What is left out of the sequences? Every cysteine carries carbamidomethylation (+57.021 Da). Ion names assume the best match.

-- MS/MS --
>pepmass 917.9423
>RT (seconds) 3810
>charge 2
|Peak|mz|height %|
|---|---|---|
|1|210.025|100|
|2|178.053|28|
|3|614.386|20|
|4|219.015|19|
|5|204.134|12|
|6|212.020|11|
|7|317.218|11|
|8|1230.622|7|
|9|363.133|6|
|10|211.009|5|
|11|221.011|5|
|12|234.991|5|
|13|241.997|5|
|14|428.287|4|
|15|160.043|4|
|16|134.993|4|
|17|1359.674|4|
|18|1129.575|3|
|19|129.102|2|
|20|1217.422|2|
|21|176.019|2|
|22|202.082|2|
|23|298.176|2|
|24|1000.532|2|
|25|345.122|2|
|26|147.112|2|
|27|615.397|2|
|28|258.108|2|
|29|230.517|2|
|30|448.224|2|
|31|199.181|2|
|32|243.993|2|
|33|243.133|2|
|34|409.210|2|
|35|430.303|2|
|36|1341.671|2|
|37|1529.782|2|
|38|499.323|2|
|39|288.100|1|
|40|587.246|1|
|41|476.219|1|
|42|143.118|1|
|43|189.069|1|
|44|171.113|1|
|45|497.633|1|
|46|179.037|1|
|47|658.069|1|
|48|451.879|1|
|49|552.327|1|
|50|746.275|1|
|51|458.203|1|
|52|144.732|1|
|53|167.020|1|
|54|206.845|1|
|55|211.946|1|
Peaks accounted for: 129.102 y1-H2O | 147.112 y1 | 204.134 y2 | 288.100 b3-H2O | 298.176 int PSI | 317.218 y3 | 345.122 b4-H2O | 363.133 b4 | 430.303 y4 | 448.224 a5 | 458.203 b5-H2O | 476.219 b5 | 499.323 y5-H2O | 587.246 b6-H2O | 614.386 y6 | 1000.532 y9 | 1129.575 y10 | 1230.622 y11 | 1359.674 y12 | 1529.782 y14
Peptide: SSMGLETEEQEPSIIGK
Confidence: firm
Monoisotopic mass: 1833.8666 Da; Precursor mass error: +1.9 ppm; Intensity explained: 27%; Cleavages seen: 11 of 16; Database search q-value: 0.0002; Protein: Protein-glutamine gamma-glutamyltransferase E (TGM3, Q08188); Taxon: Homo sapiens; Specificity: one end was not made by the enzyme; Order not shown by the fragments: S1-M3, E9-E11, P12-S13

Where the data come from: Sampled organism(s): Homo sapiens. Proteins were digested with trypsin. Fragmentation by HCD; spectra measured on Q Exactive Plus.